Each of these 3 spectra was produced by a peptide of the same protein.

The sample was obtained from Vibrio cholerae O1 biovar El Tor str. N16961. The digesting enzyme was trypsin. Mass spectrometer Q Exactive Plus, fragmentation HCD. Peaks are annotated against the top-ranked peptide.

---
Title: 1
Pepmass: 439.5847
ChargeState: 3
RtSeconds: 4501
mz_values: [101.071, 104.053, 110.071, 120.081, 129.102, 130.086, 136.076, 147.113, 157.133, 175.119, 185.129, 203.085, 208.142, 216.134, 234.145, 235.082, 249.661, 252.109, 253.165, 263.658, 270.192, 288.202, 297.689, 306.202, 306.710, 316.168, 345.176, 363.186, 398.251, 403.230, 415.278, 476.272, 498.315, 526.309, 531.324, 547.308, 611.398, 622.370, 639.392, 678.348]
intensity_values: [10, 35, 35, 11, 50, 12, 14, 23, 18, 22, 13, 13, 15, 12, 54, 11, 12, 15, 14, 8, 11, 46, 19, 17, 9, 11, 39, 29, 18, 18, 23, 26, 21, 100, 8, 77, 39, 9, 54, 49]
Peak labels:
- immonium Q, 101.071
- immonium M, 104.053
- y1-H2O, 129.102
- y1-NH3, 130.086
- y1, 147.113
- internal AI-CO, 157.133
- internal AI, 185.129
- internal MA, 203.085
- y2-H2O, 216.134
- y2, 234.145
- b2-NH3, 253.165
- b4++, 263.658
- b2, 270.192
- internal LMA, 316.168
- y3-H2O, 345.176
- y3, 363.186
- b3, 398.251
- y4, 476.272
- a4, 498.315
- b4, 526.309
- y5, 547.308
- a5, 611.398
- b5-NH3, 622.370
- b5, 639.392
- y6, 678.348
Peptide call: LRQQLMAIESK 0.99

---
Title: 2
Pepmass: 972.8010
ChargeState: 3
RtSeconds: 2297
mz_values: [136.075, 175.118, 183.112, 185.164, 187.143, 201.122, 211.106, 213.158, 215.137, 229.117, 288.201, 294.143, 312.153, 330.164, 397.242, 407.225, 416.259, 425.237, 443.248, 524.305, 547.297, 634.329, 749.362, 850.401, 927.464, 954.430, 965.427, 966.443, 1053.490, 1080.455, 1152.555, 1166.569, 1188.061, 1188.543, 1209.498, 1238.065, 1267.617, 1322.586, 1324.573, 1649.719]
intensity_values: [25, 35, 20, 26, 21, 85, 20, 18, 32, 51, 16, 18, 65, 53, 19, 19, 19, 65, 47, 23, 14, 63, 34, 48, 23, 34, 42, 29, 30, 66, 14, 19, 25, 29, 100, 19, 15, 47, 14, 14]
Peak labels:
- y1, 175.118
- internal LV-CO, 185.164
- internal TL-CO, 187.143
- a2, 201.122
- b2-H2O, 211.106
- internal LV, 213.158
- internal TL, 215.137
- b2, 229.117
- y2, 288.201
- b3-H2O, 312.153
- b3, 330.164
- y3, 416.259
- b4-H2O, 425.237
- b4, 443.248
- b5-H2O, 524.305
- y4, 547.297
- y5, 634.329
- y6, 749.362
- y7, 850.401
- y8, 965.427
- y9, 1080.455
- y10, 1209.498
- b11, 1267.617
- y11, 1322.586
Peptide call: EVTLVAEM(ox)IHQLDVIEDDTDSMQIR 0.99

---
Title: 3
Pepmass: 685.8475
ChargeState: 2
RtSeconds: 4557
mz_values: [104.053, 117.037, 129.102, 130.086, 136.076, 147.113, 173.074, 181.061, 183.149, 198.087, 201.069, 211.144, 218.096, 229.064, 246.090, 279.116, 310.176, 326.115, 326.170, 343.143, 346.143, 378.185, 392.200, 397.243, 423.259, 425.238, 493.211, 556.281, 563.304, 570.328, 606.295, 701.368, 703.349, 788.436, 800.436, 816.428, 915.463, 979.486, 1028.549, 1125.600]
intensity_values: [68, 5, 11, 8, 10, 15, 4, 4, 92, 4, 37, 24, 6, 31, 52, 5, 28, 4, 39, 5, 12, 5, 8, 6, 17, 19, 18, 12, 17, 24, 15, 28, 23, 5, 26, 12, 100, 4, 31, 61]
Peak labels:
- immonium M, 104.053
- y1-H2O, 129.102
- y1-NH3, 130.086
- immonium Y, 136.076
- y1, 147.113
- internal PI-CO, 183.149
- internal PI, 211.144
- a2, 218.096
- b2-NH3, 229.064
- b2, 246.090
- internal MF, 279.116
- y2, 310.176
- b3-NH3, 326.115
- internal PID, 326.170
- b3, 343.143
- internal DVM, 346.143
- internal VMF, 378.185
- internal MFL, 392.200
- y3, 423.259
- internal PIDV, 425.238
- internal DVMF, 493.211
- internal PIDVM, 556.281
- y9++, 563.304
- y4, 570.328
- y5, 701.368
- internal PIDVMF, 703.349
- y6, 800.436
- y7, 915.463
- y8, 1028.549
- y9, 1125.600
Peptide call: MNPIDVMFLYK 0.99

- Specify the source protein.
  Phosphate transport regulator (VC_2441, Q9KPD1).

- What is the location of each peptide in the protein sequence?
  EVTLVAEMIHQLDVIEDDTDSMQIR (156-180), LRQQLMAIESK (181-191), MNPIDVMFLYK (192-202).

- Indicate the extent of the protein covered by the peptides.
  Coverage 21% (47/228 residues).